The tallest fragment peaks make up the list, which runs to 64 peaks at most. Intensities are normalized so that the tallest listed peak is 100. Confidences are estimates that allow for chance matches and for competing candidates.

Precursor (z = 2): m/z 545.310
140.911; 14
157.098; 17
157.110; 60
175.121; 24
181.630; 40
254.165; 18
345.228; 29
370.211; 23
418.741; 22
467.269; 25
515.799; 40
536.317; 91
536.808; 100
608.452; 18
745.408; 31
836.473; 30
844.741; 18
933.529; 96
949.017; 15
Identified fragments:
y1 175.121
y3 345.228
y7^2 370.211
y8 836.473
y8^2 418.741
y9 933.529
y9^2 467.269
b2 254.165
b7 745.408
y1-H2O 157.110
precursor-H2O^2 536.317
precursor-NH3^2 536.808
Interpretation: RPPPPAEIGR 98%
Mods: none | Elemental formula: C48H80N16O13 | Share of listed intensity explained: 77% | Bonds covered: 5 of 9 | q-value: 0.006 | Neutral mass: 1088.605 Da | Residues the ladder does not order: P4-E7, I8-G9

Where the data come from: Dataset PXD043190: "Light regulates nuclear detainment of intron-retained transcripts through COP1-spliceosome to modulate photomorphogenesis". The biological material was derived from Arabidopsis thaliana. Immunoprecipitation of tagged DCS proteins, on-bead Lys-C/trypsin digestion, StageTip cleanup; Easy-nLC 1200 with a 35 cm C18 column, 75 min gradient; Orbitrap Eclipse DDA with HCD fragmentation and ion-trap MS2. Digest: trypsin. How were the ions fragmented? By HCD.